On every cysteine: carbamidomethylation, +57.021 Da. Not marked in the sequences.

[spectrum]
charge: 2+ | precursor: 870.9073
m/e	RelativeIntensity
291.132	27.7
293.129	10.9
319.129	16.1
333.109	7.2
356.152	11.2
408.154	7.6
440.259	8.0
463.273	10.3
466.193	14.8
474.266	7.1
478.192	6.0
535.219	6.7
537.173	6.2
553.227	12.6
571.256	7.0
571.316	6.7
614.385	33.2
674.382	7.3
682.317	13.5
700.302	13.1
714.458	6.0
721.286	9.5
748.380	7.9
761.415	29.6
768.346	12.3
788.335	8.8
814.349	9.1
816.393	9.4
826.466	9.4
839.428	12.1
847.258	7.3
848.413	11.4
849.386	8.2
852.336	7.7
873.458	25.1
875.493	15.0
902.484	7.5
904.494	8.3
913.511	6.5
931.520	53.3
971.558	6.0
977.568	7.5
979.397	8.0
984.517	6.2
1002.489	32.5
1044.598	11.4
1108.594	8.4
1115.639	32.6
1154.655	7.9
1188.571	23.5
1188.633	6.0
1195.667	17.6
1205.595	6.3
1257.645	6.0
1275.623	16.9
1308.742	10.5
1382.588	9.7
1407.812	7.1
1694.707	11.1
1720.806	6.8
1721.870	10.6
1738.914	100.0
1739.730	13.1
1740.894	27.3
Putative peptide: [+26.0157]-EYFSWEGTFQHVGK
Posterior probability: 40%
Not ruled out: other - 60%
Neutral mass: 1739.800 Da
Peaks accounted for: 1002.489 -> y9 | 291.132 -> a2 | 873.458 -> y8 | 1188.571 -> y10 | 1275.623 -> y11 | 319.129 -> b2 | 466.193 -> b3 | 553.227 -> b4 | 721.286 -> b5-H2O | 440.259 -> y4 | 535.219 -> b4-H2O

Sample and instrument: Origin (species): Mus musculus. Conditions of this sample: material: sperm from caudal epididymis; time: 8 weeks old; multiplexed genotypes: Tmem232 knockout and wild type. The sample was digested using trypsin. Note that the instrument was timsTOF Pro. Fragment peaks have been charge-reduced to 1+ wherever their charge could be determined.